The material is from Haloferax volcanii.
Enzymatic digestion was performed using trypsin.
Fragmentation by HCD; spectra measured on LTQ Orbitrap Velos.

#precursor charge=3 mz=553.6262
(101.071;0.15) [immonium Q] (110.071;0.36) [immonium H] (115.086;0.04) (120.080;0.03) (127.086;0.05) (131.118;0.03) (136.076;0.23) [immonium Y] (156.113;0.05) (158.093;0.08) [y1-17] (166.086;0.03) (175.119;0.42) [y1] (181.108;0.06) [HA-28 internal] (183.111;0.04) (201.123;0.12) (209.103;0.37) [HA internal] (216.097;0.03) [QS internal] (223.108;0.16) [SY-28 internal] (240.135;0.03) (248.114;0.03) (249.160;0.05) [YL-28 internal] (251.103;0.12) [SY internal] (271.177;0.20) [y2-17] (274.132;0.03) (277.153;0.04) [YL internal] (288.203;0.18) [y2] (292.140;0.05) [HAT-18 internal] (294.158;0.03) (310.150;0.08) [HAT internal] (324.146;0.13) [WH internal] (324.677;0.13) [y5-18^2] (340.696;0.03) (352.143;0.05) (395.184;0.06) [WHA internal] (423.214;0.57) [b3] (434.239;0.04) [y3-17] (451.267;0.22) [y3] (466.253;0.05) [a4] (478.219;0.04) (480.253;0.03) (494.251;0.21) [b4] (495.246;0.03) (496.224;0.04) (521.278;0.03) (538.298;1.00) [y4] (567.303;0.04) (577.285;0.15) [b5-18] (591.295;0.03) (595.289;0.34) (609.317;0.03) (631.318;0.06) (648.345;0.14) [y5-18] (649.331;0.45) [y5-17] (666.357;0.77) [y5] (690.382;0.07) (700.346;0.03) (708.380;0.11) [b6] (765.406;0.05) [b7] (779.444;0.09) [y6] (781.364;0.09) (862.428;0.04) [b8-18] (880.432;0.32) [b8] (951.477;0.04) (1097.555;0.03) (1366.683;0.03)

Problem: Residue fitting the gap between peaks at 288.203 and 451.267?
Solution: The gap is 163.064, which matches tyrosine (Y), residue mass 163.063.

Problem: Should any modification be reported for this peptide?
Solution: Modifications to report: none.

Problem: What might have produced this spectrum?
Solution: VWHATLGDIQSYLR - 0.99

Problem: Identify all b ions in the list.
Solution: b3, b4, b6, b7 and b8.